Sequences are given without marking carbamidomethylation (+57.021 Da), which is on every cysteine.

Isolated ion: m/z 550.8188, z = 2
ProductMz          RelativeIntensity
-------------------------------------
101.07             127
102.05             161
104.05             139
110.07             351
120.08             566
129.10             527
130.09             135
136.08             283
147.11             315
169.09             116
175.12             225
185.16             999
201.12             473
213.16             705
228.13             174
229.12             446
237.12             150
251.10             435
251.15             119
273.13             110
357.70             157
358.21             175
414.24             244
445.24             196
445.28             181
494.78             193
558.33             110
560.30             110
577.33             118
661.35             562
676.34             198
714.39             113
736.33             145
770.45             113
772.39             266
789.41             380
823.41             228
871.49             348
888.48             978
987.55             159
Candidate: IVVQTDGQLK [very high, 99%]
Modifications: none | Molecular formula: C48H85N13O16 | Calculated mass: 1099.6237 Da | Backbone bonds with an ion: 7 of 9
Assignments: 147.11 y1; 445.28 y4; 560.30 y5; 661.35 y6; 789.41 y7; 888.48 y8; 987.55 y9; 213.16 b2; 129.10 y1-18; 130.09 y1-17; 772.39 y7-17; 185.16 a2; 228.13 internal-VQ; 101.07 imm Q
Likely interfering peptide: VEAEIISPNK [z=2] - 229.12 b2; 358.21 y3; 445.24 y4; 558.33 y5; 871.49 y8

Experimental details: Proteins were cut into peptides with trypsin. Spectra were recorded on Orbitrap Exploris 480 using HCD fragmentation.